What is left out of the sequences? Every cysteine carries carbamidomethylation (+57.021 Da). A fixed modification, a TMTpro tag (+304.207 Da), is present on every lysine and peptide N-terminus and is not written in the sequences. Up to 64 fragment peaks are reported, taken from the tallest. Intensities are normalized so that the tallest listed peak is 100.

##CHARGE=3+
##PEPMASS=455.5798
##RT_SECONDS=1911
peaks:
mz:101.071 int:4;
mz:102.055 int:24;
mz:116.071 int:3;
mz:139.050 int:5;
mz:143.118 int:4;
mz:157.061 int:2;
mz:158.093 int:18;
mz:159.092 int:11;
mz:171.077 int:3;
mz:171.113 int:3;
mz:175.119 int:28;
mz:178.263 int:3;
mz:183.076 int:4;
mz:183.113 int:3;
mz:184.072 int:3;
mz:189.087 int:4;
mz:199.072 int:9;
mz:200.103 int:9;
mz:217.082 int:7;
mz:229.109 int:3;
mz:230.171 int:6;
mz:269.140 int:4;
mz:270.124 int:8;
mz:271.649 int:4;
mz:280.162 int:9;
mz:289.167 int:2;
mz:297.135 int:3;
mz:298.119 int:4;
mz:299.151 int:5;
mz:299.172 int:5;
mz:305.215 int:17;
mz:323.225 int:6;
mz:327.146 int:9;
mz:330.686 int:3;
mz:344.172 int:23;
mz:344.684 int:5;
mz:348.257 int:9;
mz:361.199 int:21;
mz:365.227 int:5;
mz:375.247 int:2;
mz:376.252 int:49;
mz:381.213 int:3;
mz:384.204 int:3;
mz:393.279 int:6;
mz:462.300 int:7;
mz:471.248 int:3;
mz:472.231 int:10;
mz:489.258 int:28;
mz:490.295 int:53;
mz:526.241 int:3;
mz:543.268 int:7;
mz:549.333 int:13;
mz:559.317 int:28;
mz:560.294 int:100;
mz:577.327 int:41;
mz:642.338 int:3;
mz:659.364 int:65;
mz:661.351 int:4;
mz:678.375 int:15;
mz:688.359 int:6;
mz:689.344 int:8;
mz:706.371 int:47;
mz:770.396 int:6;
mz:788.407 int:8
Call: ANSEVAQWR
Match confidence: very high
Modifications: only the fixed ones | Molecular formula: C53[13C]7H94N16[15N]2O18 | Monoisotopic mass: 1363.7169 Da | Precursor mass error: +0.5 ppm | Explained intensity: 85% | Backbone bonds with an ion: 8 of 8 | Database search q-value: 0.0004 | Measured neutral mass: 1363.718 Da
Interpreted peaks: y1 (175.119), y2 (361.199), y3 (489.258), y4 (560.294), y5 (659.364), y6 (788.407), b1 (376.252), b2 (490.295), b3 (577.327), b4 (706.371), y1-NH3 (158.093), y2-NH3 (344.172), y3-H2O (471.248), y3-NH3 (472.231), y4-NH3 (543.268), y5-NH3 (642.338), y6-H2O (770.396), b3-H2O (559.317), b4-H2O (688.359), b4-NH3 (689.344), a1 (348.257), a2 (462.300), a3 (549.333), a4 (678.375), internal-VA-CO (143.118), internal-VA (171.113), internal-SE-CO (189.087), internal-SE-H2O (199.072), internal-AQ (200.103), internal-SE (217.082), internal-VAQ (299.172), immonium Q (101.071), immonium E (102.055), immonium W (159.092), whole tag (305.215)

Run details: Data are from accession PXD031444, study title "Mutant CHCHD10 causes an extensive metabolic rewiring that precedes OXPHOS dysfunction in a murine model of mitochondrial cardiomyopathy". The sample is from Mus musculus. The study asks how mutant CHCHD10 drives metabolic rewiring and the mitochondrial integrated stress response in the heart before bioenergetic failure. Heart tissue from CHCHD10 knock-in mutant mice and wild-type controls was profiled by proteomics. Conditions of this sample: material: heart. The protease here was trypsin. The instrument was Orbitrap Fusion Lumos, and the fragmentation method was HCD.